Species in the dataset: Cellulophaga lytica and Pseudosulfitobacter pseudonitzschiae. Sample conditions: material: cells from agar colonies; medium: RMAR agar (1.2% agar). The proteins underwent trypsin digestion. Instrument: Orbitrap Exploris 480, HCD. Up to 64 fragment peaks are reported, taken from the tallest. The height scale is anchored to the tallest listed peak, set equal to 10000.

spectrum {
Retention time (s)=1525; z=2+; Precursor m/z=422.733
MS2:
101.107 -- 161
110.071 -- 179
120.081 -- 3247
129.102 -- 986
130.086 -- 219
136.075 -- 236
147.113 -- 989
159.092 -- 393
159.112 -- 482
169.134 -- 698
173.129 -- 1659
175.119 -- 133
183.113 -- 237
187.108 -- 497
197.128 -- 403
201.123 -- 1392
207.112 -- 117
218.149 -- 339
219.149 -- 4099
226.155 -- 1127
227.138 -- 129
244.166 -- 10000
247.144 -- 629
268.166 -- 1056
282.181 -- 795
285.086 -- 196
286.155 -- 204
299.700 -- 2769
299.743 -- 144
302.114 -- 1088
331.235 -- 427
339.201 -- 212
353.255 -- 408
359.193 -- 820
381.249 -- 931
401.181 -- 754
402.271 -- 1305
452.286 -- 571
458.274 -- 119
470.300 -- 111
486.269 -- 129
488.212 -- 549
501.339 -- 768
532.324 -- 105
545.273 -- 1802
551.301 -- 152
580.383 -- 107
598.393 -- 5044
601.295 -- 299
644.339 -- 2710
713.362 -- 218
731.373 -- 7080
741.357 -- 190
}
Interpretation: ISVWDPK
Confidence: 99%
Other possibilities: none
Theoretical neutral mass: 843.4491 Da
Intensity explained: 59%
Protein: UDP-glucose 6-dehydrogenase (Celly_1354, F0RHE0)
Protein's organism: Cellulophaga lytica
Observed mass: 843.451 Da
Matched peaks: 101.107: imm(K); 129.102: y1-H2O; 130.086: y1-NH3; 147.113: y1; 159.092: imm(W); 159.112: internal SV-CO; 173.129: a2; 183.113: b2-H2O; 187.108: internal SV; 201.123: b2; 226.155: y2-H2O; 227.138: y2-NH3; 244.166: y2; 282.181: b3-H2O; 286.155: internal VW; 302.114: internal WD; 359.193: y3; 401.181: internal VWD; 458.274: a4; 486.269: b4; 488.212: internal SVWD; 545.273: y4; 601.295: b5; 644.339: y5; 713.362: y6-H2O; 731.373: y6
Likely interfering peptide: FVPVALAK/2 at m/z 422.77, with 218.149: y2; 247.144: b2; 331.235: y3; 402.271: y4; 501.339: y5; 598.393: y6